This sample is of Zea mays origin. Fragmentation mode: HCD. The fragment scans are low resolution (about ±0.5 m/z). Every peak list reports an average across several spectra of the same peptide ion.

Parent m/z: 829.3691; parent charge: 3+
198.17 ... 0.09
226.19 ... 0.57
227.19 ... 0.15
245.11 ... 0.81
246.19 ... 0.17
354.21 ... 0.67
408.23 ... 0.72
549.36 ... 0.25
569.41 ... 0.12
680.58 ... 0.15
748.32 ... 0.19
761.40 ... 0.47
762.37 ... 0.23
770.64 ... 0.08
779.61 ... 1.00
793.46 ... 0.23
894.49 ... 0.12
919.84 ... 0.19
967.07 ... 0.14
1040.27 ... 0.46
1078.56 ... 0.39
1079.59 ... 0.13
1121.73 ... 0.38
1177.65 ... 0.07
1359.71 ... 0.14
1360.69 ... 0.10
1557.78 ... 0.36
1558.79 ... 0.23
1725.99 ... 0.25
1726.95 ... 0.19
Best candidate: PM(+15.99)YPQQPAPTSGHGEVEDTWDK, 90%
Modifications: oxidation on M2
Chemical formula: C108H156N28O38S
Explained intensity: 75%
Cleavages seen: 8 of 21
Labelled peaks:
245.11: b2
408.23: b3
549.36: y4
680.58: y12++
748.32: y20+++
761.40: b6
762.37: b6 M+1
770.64: y14-H2O++
779.61: y14++
793.46: y6
1040.27: y19++
1078.56: y9
1079.59: y9 M+1
1121.73: y20++
1359.71: y12
1360.69: y12 M+1
1557.78: y14
1558.79: y14 M+1
1725.99: y16
1726.95: y16 M+1